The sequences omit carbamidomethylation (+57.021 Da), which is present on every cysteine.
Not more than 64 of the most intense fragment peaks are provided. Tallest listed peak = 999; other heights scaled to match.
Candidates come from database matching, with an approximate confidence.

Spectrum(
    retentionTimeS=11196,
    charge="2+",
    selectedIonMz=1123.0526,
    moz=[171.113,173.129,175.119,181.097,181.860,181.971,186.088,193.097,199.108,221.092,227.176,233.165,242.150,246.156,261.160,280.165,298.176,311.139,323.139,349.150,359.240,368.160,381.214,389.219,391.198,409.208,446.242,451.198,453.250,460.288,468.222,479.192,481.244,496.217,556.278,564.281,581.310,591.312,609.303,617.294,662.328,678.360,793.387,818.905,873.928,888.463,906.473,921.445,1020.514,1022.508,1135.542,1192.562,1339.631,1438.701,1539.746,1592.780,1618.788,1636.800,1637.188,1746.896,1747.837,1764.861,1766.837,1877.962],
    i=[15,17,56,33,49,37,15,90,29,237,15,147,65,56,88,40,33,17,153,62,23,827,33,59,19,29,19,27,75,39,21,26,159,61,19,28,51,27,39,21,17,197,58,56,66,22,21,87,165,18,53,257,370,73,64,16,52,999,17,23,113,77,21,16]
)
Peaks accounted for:
  175.119 y1
  246.156 y2
  359.240 y3
  460.288 y4
  678.360 y6
  793.387 y7
  921.445 y8
  1020.514 y9
  1135.542 y10
  1192.562 y11
  1339.631 y12
  1438.701 y13
  1539.746 y14
  1636.800 y15
  818.905 y15 2+
  1764.861 y16
  221.092 b2
  368.160 b3
  481.244 b4
  609.303 b5
  906.473 b8
  1618.788 y15-H2O
  1747.837 y16-NH3
  873.928 y16-H2O 2+
  888.463 b8-H2O
  193.097 a2
  453.250 a4
  581.310 a5
  171.113 internal PT-CO
  181.097 internal PT-H2O
  199.108 internal PT
  233.165 internal FI-CO
  242.150 internal IQ
  261.160 internal FI
  280.165 internal PTV-H2O
  298.176 internal PTV
  311.139 internal YF
  389.219 internal FIQ
  617.294 internal PTVFGD
Assignment: GYFIQPTVFGDVQDSMTIAR
Est. probability: 99%
Molecular formula: C101H153N25O31S; Calculated monoisotopic mass: 2244.0885 Da; Matched intensity: 86%; Backbone bonds with an ion: 17 of 19; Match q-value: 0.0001; Protein: aldehyde dehydrogenase (NAD(+)) (ALDH2, A0A674GIA8); Order not shown by the fragments: G1-Y2, S15-M16

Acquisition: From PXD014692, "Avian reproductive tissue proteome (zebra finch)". Sample: Taeniopygia guttata. Sample details: run type: fraction series; extract: RIPA buffer protein extract, SDS-PAGE in-gel tryptic digest. Enzymatic digestion was performed using trypsin. Spectra were acquired by HCD fragmentation; the instrument was Q Exactive.